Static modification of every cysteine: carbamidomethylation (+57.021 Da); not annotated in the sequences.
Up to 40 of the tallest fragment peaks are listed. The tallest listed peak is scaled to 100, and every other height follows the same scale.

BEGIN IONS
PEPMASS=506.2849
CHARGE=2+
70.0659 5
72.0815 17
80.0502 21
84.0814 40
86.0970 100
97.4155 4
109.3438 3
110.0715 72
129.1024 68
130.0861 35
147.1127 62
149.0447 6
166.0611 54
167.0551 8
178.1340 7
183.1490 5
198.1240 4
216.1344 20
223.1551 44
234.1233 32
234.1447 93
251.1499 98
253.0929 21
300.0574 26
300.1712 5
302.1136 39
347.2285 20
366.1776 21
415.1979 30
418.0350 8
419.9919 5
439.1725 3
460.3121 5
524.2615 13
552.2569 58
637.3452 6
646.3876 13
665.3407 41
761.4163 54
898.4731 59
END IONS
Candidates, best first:
1) LHDWLISK (0.99)
Modifications: none
Formula: C48H74N12O12
Calculated monoisotopic mass: 1010.5549 Da
Error: +0.3 ppm
Bonds covered: 7 of 7
Protein's organism: Nitrososphaera viennensis
Peaks accounted for:
* 86.10 = immonium L/I
* 251.15 = b(2)
* 234.14 = y(2)
* 110.07 = immonium H
* 129.10 = y(1)-H2O
* 147.11 = y(1)
* 898.47 = y(7)
* 552.26 = b(4)
* 761.42 = y(6)
* 223.16 = a(2)
* 665.34 = b(5)
* 84.08 = immonium K-NH3
* 302.11 = internal-DW
* 130.09 = y(1)-NH3
* 415.20 = internal-DWL
* 253.09 = internal-HD
* 366.18 = b(3)
* 347.23 = y(3)
* 216.13 = y(2)-H2O
* 646.39 = y(5)
* 524.26 = a(4)
* 637.35 = a(5)
* 300.17 = internal-WL
* 460.31 = y(4)
* 439.17 = internal-HDW

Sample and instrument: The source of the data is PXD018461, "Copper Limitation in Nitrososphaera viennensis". The sample originates from Nitrososphaera viennensis EN76. Conditions of this sample: strain: EN76; material: cells; treatment: copper limitation (TETA chelator); time: 13 days; extract: TRIzol protein extract. Digestion protease: trypsin. Run on Q Exactive Plus. Fragments with a clear isotope pattern were recalculated as singly charged ions.